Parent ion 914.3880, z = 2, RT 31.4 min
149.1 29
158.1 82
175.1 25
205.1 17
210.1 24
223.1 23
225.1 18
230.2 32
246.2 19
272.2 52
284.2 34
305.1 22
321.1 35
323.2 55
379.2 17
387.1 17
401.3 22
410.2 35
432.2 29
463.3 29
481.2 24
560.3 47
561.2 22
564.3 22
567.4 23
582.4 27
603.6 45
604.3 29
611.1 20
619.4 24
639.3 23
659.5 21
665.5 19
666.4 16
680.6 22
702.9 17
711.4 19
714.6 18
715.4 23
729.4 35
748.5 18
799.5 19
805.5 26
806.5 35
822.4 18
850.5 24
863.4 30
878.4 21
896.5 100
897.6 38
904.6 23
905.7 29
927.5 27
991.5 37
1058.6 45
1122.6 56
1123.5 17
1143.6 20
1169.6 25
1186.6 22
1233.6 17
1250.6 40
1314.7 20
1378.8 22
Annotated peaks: [(175.1, "y1 +R"), (272.2, "y2 +P"), (401.3, "y3 +E"), (619.4, "y5 +AM(+15.99)"), (748.5, "y6 +E"), (863.4, "y7 +D"), (991.5, "y8 +Q"), (1122.6, "y9 +M"), (1250.6, "y10 +Q"), (850.5, "y14++"), (432.2, "b5-H2O"), (560.3, "b6-H2O"), (158.1, "a3"), (905.7, "p-H2O++"), (1123.5, "y9 M+1")]
ID: AGGYTQQMQDEAM(+15.99)EPR
Confidence in the match: 99%
Other candidates: none close
Mods: oxidation on M13 | Monoisotopic mass: 1826.7563 Da | Error: +2.8 ppm | Explained intensity: 29% | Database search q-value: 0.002 | Order not shown by the fragments: A1-G2, G3-Q6, A12-M13

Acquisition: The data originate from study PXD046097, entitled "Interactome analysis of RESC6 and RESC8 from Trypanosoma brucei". The biological material was derived from Trypanosoma brucei. The peptides come from proteins digested with trypsin. The instrument in this experiment was Orbitrap Fusion Lumos; ions were fragmented by HCD. Expect fragment mass errors of up to 0.5 m/z.